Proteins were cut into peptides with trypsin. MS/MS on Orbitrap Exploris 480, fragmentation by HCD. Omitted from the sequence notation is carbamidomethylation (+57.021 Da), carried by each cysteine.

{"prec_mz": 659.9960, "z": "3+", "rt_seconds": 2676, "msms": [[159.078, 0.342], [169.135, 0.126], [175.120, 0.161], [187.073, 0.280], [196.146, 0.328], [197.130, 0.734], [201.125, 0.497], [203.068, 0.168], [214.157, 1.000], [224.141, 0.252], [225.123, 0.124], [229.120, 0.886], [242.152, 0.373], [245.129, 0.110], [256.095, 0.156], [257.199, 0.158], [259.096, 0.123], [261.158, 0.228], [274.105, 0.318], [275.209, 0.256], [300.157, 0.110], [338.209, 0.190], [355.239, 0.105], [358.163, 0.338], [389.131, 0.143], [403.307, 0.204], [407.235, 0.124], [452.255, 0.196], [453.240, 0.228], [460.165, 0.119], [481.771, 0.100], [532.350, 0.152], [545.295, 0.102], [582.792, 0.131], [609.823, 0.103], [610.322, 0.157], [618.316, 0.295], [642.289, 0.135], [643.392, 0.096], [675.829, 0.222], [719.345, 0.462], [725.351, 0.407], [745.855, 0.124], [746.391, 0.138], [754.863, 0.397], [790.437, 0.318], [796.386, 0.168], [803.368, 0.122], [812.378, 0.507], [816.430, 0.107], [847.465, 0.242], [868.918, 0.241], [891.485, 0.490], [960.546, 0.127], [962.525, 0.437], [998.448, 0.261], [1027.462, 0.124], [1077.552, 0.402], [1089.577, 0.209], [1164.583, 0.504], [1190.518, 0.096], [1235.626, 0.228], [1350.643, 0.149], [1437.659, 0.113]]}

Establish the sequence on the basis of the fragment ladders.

With m/z 659.9960 and charge 3+, the precursor has a neutral mass of 1976.966 Da.

y series, C-terminal residue first, counted from water plus a proton (19.018):
y2 275.209: +256.191 = a mass that would fit K + K
y3 403.307: +128.098 = K
y4 532.350: +129.043 = E
y6 790.437: +258.087 = a mass that would fit E + E
y7 891.485: +101.048 = T
y8 962.525: +71.040 = A
y9 1077.552: +115.027 = D
y10 1164.583: +87.031 = S
y11 1235.626: +71.043 = A
y12 1350.643: +115.017 = D
Final y -> MH+: 627.33 = unidentified residues

Here is the b series, read from the N-terminus and starting from a proton (1.007):
b2 242.152: +241.145 = a gap that could be L/I + Q
b3 355.239: +113.087 = L/I

From b 355.239, y 1350.643 and the neutral mass: 273.10 = a gap that could be C(+57.02) + L/I, or S + W

Result: <gap 241.145>L<gap 273.10>DASDAT<gap 258.087>EK<gap 256.191>, incomplete where a mass is shown. Each L may be isoleucine.

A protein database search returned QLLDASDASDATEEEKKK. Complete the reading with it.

The gap of 241.145 is QL, calculated 241.143.
The gap of 273.10 is DAS, calculated 273.096.
The gap of 258.087 is EE, calculated 258.085.
The gap of 256.191 is KK, calculated 256.190.
Total: 1976.954 Da calculated, 1976.966 Da from the precursor.

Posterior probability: 0.99
Fragment assignments: 159.08 is int AS | 187.07 is int DA | 201.13 is int LD-CO | 203.07 is int SD | 214.16 is a2 | 224.14 is b2-H2O | 225.12 is b2-NH3 | 229.12 is int LD | 242.15 is b2 | 256.10 is int DAS-H2O | 257.20 is y2-H2O | 259.10 is int EE | 274.11 is int DAS | 275.21 is y2 | 300.16 is int LDA | 338.21 is b3-NH3 | 355.24 is b3 | 389.13 is int DASD | 403.31 is y3 | 452.26 is b4-H2O | 453.24 is b4-NH3 | 481.77 is y8++ | 532.35 is y4 | 582.79 is y10++ | 610.32 is b6-H2O | 618.32 is y11++ | 675.83 is y12++ | 719.35 is y13++ | 725.35 is b7-H2O | 745.86 is y14-H2O++ | 754.86 is y14++ | 790.44 is y6 | 796.39 is b8-H2O | 803.37 is y15-H2O++ | 812.38 is y15++ | 868.92 is y16++ | 891.49 is y7 | 962.53 is y8 | 998.45 is b10-H2O | 1077.55 is y9 | 1164.58 is y10 | 1235.63 is y11 | 1350.64 is y12